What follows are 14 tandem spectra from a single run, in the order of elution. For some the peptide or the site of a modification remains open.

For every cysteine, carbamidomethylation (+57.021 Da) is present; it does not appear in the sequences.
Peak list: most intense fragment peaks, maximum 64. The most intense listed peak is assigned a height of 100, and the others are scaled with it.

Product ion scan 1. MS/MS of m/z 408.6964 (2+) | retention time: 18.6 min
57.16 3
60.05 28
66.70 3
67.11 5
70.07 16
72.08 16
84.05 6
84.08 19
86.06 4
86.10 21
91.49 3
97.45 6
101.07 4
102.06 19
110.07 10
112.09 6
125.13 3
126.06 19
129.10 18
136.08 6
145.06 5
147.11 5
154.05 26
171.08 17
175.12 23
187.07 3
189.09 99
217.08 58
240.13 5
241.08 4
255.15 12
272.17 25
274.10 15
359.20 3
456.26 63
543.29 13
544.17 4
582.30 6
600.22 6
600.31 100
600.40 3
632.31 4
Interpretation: SEGSPSPR (0.99)
Modified residues: none | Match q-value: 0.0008
Fragment annotation:
57.16 3 ?
60.05 28 a1
66.70 3 ?
67.11 5 ?
70.07 16 imm P
72.08 16 ?
84.05 6 imm E-H2O
84.08 19 ?
86.06 4 ?
86.10 21 ?
91.49 3 ?
97.45 6 ?
101.07 4 ?
102.06 19 imm E
110.07 10 ?
112.09 6 imm R-NH3
125.13 3 ?
126.06 19 ?
129.10 18 ?
136.08 6 ?
145.06 5 int. GS
147.11 5 ?
154.05 26 ?
171.08 17 ?
175.12 23 y1
187.07 3 int. EG
189.09 99 a2
217.08 58 b2
240.13 5 ?
241.08 4 ?
255.15 12 y2-NH3
272.17 25 y2
274.10 15 b3
359.20 3 y3
456.26 63 y4
543.29 13 y5
544.17 4 ?
582.30 6 y6-H2O
600.22 6 ?
600.31 100 y6
600.40 3 ?
632.31 4 ?

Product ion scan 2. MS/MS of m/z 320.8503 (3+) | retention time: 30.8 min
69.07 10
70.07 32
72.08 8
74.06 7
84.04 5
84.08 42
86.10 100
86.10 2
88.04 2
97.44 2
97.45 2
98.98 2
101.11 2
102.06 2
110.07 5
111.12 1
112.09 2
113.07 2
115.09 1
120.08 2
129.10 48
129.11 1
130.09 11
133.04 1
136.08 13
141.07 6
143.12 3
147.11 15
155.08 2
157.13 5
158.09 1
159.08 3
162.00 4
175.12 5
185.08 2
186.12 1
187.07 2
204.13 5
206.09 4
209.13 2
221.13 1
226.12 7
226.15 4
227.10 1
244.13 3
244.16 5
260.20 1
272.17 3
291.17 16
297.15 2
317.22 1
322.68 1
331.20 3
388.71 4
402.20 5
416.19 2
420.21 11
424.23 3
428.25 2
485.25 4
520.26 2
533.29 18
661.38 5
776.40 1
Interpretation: IADKIESGK (0.99)
Modified residues: none | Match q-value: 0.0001
Fragment annotation:
69.07 10 ?
70.07 32 ?
72.08 8 ?
74.06 7 y1^2
84.04 5 imm E-H2O
84.08 42 imm K-NH3
86.10 100 imm L/I
86.10 2 ?
88.04 2 imm D
97.44 2 ?
97.45 2 ?
98.98 2 ?
101.11 2 imm K
102.06 2 imm E
110.07 5 ?
111.12 1 ?
112.09 2 ?
113.07 2 ?
115.09 1 ?
120.08 2 ?
129.10 48 y1-H2O
129.11 1 ?
130.09 11 y1-NH3
133.04 1 ?
136.08 13 ?
141.07 6 ?
143.12 3 ?
147.11 15 y1
155.08 2 ?
157.13 5 a2
158.09 1 ?
159.08 3 int. AD-CO
162.00 4 ?
175.12 5 ?
185.08 2 ?
186.12 1 y2-H2O
187.07 2 int. AD
204.13 5 y2
206.09 4 ?
209.13 2 ?
221.13 1 ?
226.12 7 ?
226.15 4 ?
227.10 1 ?
244.13 3 int. DK
244.16 5 ?
260.20 1 ?
272.17 3 ?
291.17 16 y3
297.15 2 ?
317.22 1 ?
322.68 1 y6-NH3^2
331.20 3 y6^2
388.71 4 y7^2
402.20 5 y4-H2O
416.19 2 ?
420.21 11 y4
424.23 3 y8^2
428.25 2 b4
485.25 4 ?
520.26 2 ?
533.29 18 y5
661.38 5 y6
776.40 1 ?

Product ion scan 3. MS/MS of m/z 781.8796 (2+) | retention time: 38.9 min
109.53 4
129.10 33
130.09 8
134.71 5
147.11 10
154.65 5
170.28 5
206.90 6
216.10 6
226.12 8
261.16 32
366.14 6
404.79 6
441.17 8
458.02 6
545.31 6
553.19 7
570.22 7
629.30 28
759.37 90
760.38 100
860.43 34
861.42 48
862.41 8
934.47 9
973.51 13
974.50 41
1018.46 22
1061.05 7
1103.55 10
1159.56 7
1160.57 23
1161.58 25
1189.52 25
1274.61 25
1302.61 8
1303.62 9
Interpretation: SREQQPYEGNINK (0.90)
Modified residues: none | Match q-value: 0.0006
Fragment annotation:
109.53 4 ?
129.10 33 y1-H2O
130.09 8 y1-NH3
134.71 5 ?
147.11 10 y1
154.65 5 ?
170.28 5 ?
206.90 6 ?
216.10 6 ?
226.12 8 ?
261.16 32 y2
366.14 6 ?
404.79 6 ?
441.17 8 ?
458.02 6 ?
545.31 6 y5
553.19 7 ?
570.22 7 ?
629.30 28 b5
759.37 90 ?
760.38 100 ?
860.43 34 ?
861.42 48 ?
862.41 8 ?
934.47 9 y8
973.51 13 ?
974.50 41 ?
1018.46 22 b8
1061.05 7 ?
1103.55 10 ?
1159.56 7 ?
1160.57 23 ?
1161.58 25 ?
1189.52 25 b10
1274.61 25 a11
1302.61 8 b11
1303.62 9 b11+i

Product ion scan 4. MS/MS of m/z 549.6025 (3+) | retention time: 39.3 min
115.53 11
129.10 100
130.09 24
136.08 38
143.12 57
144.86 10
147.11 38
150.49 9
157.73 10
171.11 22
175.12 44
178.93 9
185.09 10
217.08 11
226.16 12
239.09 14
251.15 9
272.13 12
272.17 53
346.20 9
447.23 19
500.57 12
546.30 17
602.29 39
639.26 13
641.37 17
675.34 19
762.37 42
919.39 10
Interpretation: KTGSHNM[+15.9949]LSEVANSR (0.90)
Modified residues: oxidation on M7 | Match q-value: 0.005
Fragment annotation:
115.53 11 ?
129.10 100 ?
130.09 24 ?
136.08 38 ?
143.12 57 ?
144.86 10 ?
147.11 38 ?
150.49 9 ?
157.73 10 ?
171.11 22 ?
175.12 44 y1
178.93 9 ?
185.09 10 ?
217.08 11 ?
226.16 12 ?
239.09 14 ?
251.15 9 ?
272.13 12 ?
272.17 53 ?
346.20 9 ?
447.23 19 y4
500.57 12 ?
546.30 17 y5
602.29 39 ?
639.26 13 ?
641.37 17 ?
675.34 19 y6
762.37 42 y7
919.39 10 ?

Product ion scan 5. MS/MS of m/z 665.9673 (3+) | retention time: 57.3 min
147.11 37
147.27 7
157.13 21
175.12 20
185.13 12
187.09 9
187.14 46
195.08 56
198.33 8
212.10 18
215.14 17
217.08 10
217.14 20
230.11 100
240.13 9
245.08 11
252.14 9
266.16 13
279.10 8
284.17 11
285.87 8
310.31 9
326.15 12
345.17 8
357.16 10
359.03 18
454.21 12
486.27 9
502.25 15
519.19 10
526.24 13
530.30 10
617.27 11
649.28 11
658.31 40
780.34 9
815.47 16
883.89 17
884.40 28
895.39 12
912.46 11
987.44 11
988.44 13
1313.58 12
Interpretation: TQPPMQYYNSQGDTTHK (0.90)
Modified residues: none | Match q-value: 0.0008
Fragment annotation:
147.11 37 y1
147.27 7 ?
157.13 21 ?
175.12 20 ?
185.13 12 ?
187.09 9 ?
187.14 46 ?
195.08 56 ?
198.33 8 ?
212.10 18 b2-H2O
215.14 17 ?
217.08 10 ?
217.14 20 ?
230.11 100 b2
240.13 9 ?
245.08 11 ?
252.14 9 ?
266.16 13 y2-H2O
279.10 8 ?
284.17 11 y2
285.87 8 ?
310.31 9 ?
326.15 12 int. PPM
345.17 8 ?
357.16 10 int. PMQ
359.03 18 ?
454.21 12 int. QPPM
486.27 9 y4
502.25 15 ?
519.19 10 ?
526.24 13 ?
530.30 10 ?
617.27 11 int. PPMQY
649.28 11 ?
658.31 40 y6
780.34 9 int. PPMQYY
815.47 16 ?
883.89 17 y15^2
884.40 28 ?
895.39 12 ?
912.46 11 ?
987.44 11 y9
988.44 13 y9+i
1313.58 12 y11

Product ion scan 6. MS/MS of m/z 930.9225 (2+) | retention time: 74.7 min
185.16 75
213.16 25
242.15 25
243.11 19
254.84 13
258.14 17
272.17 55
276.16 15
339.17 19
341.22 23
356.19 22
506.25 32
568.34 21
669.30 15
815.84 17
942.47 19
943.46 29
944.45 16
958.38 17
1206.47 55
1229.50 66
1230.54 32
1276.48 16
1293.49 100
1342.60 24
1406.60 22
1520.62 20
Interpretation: VLQNLSTM[+15.9949]ECYTEEK (0.99)
Modified residues: oxidation on M8 | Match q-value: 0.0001
Fragment annotation:
185.16 75 a2
213.16 25 b2
242.15 25 int. LQ
243.11 19 int. QN
254.84 13 ?
258.14 17 y2-H2O
272.17 55 ?
276.16 15 y2
339.17 19 ?
341.22 23 b3
356.19 22 int. LQN
506.25 32 y4
568.34 21 b5
669.30 15 y5
815.84 17 y13-H2O^2
942.47 19 ?
943.46 29 ?
944.45 16 ?
958.38 17 y7
1206.47 55 y9
1229.50 66 y10-CH4SO
1230.54 32 ?
1276.48 16 y10-NH3
1293.49 100 y10
1342.60 24 ?
1406.60 22 y11
1520.62 20 y12

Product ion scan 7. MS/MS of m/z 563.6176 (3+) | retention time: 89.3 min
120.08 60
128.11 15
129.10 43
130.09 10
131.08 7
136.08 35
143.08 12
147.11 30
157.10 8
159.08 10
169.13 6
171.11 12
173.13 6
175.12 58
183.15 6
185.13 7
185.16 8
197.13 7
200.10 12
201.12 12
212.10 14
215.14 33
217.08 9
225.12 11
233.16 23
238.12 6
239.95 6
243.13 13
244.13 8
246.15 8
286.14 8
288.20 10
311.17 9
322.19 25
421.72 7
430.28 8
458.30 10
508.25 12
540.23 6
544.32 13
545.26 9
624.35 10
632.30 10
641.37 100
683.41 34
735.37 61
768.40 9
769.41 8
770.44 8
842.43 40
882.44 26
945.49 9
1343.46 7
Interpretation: AAGALGSASSGSMPNLAAR (0.90)
Modified residues: none | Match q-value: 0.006
Fragment annotation:
120.08 60 ?
128.11 15 ?
129.10 43 ?
130.09 10 ?
131.08 7 ?
136.08 35 ?
143.08 12 b2
147.11 30 ?
157.10 8 ?
159.08 10 ?
169.13 6 ?
171.11 12 ?
173.13 6 ?
175.12 58 y1
183.15 6 ?
185.13 7 ?
185.16 8 ?
197.13 7 ?
200.10 12 b3
201.12 12 ?
212.10 14 ?
215.14 33 ?
217.08 9 ?
225.12 11 ?
233.16 23 ?
238.12 6 ?
239.95 6 ?
243.13 13 ?
244.13 8 ?
246.15 8 y2
286.14 8 ?
288.20 10 ?
311.17 9 ?
322.19 25 ?
421.72 7 ?
430.28 8 y4
458.30 10 ?
508.25 12 ?
540.23 6 ?
544.32 13 y5
545.26 9 ?
624.35 10 y6-NH3
632.30 10 ?
641.37 100 y6
683.41 34 ?
735.37 61 ?
768.40 9 ?
769.41 8 ?
770.44 8 ?
842.43 40 ?
882.44 26 ?
945.49 9 ?
1343.46 7 ?

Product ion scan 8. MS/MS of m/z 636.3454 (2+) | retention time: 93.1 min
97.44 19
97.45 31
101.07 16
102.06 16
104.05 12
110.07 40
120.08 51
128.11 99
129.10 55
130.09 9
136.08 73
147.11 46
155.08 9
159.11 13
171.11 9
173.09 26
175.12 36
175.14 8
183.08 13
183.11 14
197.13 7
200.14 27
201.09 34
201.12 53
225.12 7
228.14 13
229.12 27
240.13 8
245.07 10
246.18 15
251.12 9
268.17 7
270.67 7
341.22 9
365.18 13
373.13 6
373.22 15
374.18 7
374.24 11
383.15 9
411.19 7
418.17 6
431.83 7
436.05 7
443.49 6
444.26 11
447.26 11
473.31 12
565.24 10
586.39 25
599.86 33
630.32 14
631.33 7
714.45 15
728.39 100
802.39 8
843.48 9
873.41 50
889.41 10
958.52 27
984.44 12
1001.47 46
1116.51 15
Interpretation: EALDEQLVQVK (0.99)
Modified residues: none | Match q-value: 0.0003
Fragment annotation:
97.44 19 ?
97.45 31 ?
101.07 16 imm Q
102.06 16 a1
104.05 12 ?
110.07 40 ?
120.08 51 ?
128.11 99 ?
129.10 55 y1-H2O
130.09 9 y1-NH3
136.08 73 ?
147.11 46 y1
155.08 9 ?
159.11 13 ?
171.11 9 ?
173.09 26 a2
175.12 36 ?
175.14 8 ?
183.08 13 b2-H2O
183.11 14 ?
197.13 7 ?
200.14 27 ?
201.09 34 b2
201.12 53 ?
225.12 7 ?
228.14 13 ?
229.12 27 ?
240.13 8 ?
245.07 10 ?
246.18 15 y2
251.12 9 ?
268.17 7 ?
270.67 7 ?
341.22 9 ?
365.18 13 ?
373.13 6 ?
373.22 15 ?
374.18 7 ?
374.24 11 y3
383.15 9 ?
411.19 7 b4-H2O
418.17 6 ?
431.83 7 ?
436.05 7 ?
443.49 6 ?
444.26 11 ?
447.26 11 ?
473.31 12 y4
565.24 10 ?
586.39 25 y5
599.86 33 ?
630.32 14 ?
631.33 7 ?
714.45 15 y6
728.39 100 ?
802.39 8 ?
843.48 9 ?
873.41 50 ?
889.41 10 ?
958.52 27 y8
984.44 12 ?
1001.47 46 ?
1116.51 15 ?

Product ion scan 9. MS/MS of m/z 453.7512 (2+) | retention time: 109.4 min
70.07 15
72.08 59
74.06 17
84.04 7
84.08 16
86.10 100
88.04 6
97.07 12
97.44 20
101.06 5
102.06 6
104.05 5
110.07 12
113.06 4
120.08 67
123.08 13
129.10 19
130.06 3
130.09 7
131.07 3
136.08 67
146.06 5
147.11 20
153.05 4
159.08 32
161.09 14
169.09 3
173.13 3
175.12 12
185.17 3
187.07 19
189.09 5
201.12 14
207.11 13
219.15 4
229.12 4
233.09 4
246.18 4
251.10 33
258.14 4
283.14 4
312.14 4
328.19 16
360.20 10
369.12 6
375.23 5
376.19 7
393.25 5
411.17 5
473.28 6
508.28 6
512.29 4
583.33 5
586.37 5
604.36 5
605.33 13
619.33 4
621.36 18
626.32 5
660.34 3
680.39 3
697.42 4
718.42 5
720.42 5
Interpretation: DAVLDFVK (0.99)
Modified residues: none | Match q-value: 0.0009
Fragment annotation:
70.07 15 ?
72.08 59 imm V
74.06 17 ?
84.04 7 ?
84.08 16 imm K-NH3
86.10 100 imm L/I
88.04 6 a1
97.07 12 ?
97.44 20 ?
101.06 5 ?
102.06 6 ?
104.05 5 ?
110.07 12 ?
113.06 4 ?
120.08 67 imm F
123.08 13 ?
129.10 19 y1-H2O
130.06 3 ?
130.09 7 y1-NH3
131.07 3 ?
136.08 67 ?
146.06 5 ?
147.11 20 y1
153.05 4 ?
159.08 32 a2
161.09 14 ?
169.09 3 ?
173.13 3 ?
175.12 12 ?
185.17 3 ?
187.07 19 b2
189.09 5 ?
201.12 14 int. LD-CO
207.11 13 ?
219.15 4 ?
229.12 4 int. LD
233.09 4 ?
246.18 4 y2
251.10 33 ?
258.14 4 a3
283.14 4 ?
312.14 4 ?
328.19 16 int. VLD
360.20 10 ?
369.12 6 ?
375.23 5 ?
376.19 7 int. LDF
393.25 5 y3
411.17 5 ?
473.28 6 ?
508.28 6 y4
512.29 4 ?
583.33 5 ?
586.37 5 ?
604.36 5 ?
605.33 13 ?
619.33 4 ?
621.36 18 y5
626.32 5 ?
660.34 3 ?
680.39 3 ?
697.42 4 ?
718.42 5 ?
720.42 5 y6

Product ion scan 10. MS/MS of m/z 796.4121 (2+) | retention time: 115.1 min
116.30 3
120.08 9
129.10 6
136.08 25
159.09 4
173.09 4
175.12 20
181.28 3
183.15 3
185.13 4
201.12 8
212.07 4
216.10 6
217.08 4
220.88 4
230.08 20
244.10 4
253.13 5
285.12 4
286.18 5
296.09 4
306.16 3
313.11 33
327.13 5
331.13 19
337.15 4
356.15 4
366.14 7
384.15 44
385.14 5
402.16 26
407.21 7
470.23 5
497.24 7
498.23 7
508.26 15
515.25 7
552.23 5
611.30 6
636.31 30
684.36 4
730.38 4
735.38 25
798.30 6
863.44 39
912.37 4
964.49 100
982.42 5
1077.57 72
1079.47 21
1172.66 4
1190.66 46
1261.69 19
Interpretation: DNTALLTQVQTTMR (0.99)
Modified residues: none | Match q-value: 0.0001
Fragment annotation:
116.30 3 ?
120.08 9 ?
129.10 6 ?
136.08 25 ?
159.09 4 ?
173.09 4 int. TA
175.12 20 y1
181.28 3 ?
183.15 3 ?
185.13 4 int. AL
201.12 8 ?
212.07 4 b2-H2O
216.10 6 int. NT
217.08 4 ?
220.88 4 ?
230.08 20 b2
244.10 4 ?
253.13 5 ?
285.12 4 ?
286.18 5 int. TAL
296.09 4 ?
306.16 3 y2
313.11 33 b3-H2O
327.13 5 ?
331.13 19 b3
337.15 4 ?
356.15 4 ?
366.14 7 ?
384.15 44 b4-H2O
385.14 5 b4-NH3
402.16 26 b4
407.21 7 y3
470.23 5 ?
497.24 7 b5-H2O
498.23 7 ?
508.26 15 y4
515.25 7 b5
552.23 5 ?
611.30 6 b6-NH3
636.31 30 y5
684.36 4 ?
730.38 4 y13-NH3^2
735.38 25 y6
798.30 6 ?
863.44 39 y7
912.37 4 ?
964.49 100 y8
982.42 5 ?
1077.57 72 y9
1079.47 21 ?
1172.66 4 ?
1190.66 46 y10
1261.69 19 y11

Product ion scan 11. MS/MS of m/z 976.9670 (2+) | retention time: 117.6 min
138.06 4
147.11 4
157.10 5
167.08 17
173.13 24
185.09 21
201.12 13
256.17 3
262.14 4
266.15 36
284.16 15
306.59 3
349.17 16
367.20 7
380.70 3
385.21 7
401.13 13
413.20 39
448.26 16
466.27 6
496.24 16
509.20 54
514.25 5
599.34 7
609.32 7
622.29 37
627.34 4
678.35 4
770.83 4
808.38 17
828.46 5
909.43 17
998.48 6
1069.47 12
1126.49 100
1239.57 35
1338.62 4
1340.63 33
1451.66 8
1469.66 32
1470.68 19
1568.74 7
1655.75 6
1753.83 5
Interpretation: SLPSVETLGCTSVICSDK (0.99)
Modified residues: only the fixed ones | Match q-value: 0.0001
Fragment annotation:
138.06 4 ?
147.11 4 y1
157.10 5 int. PS-CO
167.08 17 int. PS-H2O
173.13 24 a2
185.09 21 int. PS
201.12 13 b2
256.17 3 ?
262.14 4 y2
266.15 36 int. PSV-H2O
284.16 15 int. PSV
306.59 3 ?
349.17 16 y3
367.20 7 b4-H2O
380.70 3 ?
385.21 7 b4
401.13 13 ?
413.20 39 int. PSVE
448.26 16 ?
466.27 6 b5-H2O
496.24 16 ?
509.20 54 y4
514.25 5 int. PSVET
599.34 7 ?
609.32 7 ?
622.29 37 y5
627.34 4 int. PSVETL
678.35 4 ?
770.83 4 ?
808.38 17 y7
828.46 5 ?
909.43 17 y8
998.48 6 ?
1069.47 12 y9
1126.49 100 y10
1239.57 35 y11
1338.62 4 ?
1340.63 33 y12
1451.66 8 y13-H2O
1469.66 32 y13
1470.68 19 ?
1568.74 7 y14
1655.75 6 y15
1753.83 5 ?

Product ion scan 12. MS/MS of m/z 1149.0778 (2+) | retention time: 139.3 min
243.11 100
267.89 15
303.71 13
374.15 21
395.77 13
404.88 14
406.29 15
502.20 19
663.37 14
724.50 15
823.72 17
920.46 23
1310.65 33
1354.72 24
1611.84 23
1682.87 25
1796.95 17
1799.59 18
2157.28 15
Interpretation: NQMQIASTLLNYGAETNTVTK (0.90)
Modified residues: none | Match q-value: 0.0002
Fragment annotation:
243.11 100 b2
267.89 15 ?
303.71 13 ?
374.15 21 b3
395.77 13 ?
404.88 14 ?
406.29 15 ?
502.20 19 b4
663.37 14 y6
724.50 15 ?
823.72 17 ?
920.46 23 y9
1310.65 33 y12
1354.72 24 ?
1611.84 23 y15
1682.87 25 y16
1796.95 17 ?
1799.59 18 ?
2157.28 15 ?

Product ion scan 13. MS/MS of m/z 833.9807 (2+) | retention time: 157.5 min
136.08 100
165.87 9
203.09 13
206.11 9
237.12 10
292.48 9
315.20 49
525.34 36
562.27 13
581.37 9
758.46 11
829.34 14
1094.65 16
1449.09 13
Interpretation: MAVASLLQSLQPLPAK (0.90)
Modified residues: none | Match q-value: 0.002
Fragment annotation:
136.08 100 ?
165.87 9 ?
203.09 13 b2
206.11 9 ?
237.12 10 ?
292.48 9 ?
315.20 49 y3
525.34 36 y5
562.27 13 ?
581.37 9 ?
758.46 11 ?
829.34 14 ?
1094.65 16 y10
1449.09 13 ?

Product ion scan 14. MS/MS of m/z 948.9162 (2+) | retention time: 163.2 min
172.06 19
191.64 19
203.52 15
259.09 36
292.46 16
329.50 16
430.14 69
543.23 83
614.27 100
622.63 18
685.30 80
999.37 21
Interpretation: [+42.0106]-EEEINYDSQTM[+15.9949]NIPR (0.60)
Fragment annotation:
172.06 19 b1
191.64 19 ?
203.52 15 ?
259.09 36 ?
292.46 16 ?
329.50 16 ?
430.14 69 b3
543.23 83 b4
614.27 100 ?
622.63 18 ?
685.30 80 ?
999.37 21 ?

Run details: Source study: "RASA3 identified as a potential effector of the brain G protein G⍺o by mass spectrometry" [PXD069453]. Species sampled: Mus musculus. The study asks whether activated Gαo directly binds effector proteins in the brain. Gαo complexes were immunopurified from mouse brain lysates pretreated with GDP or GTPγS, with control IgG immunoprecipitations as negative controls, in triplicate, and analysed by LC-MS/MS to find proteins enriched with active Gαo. Recorded for this sample: material: whole brain lysate immunoprecipitate; treatment: control IgG IP; extract: gel plug in-gel tryptic digest. Digested with trypsin. Instrument and fragmentation method: Q Exactive Plus, HCD.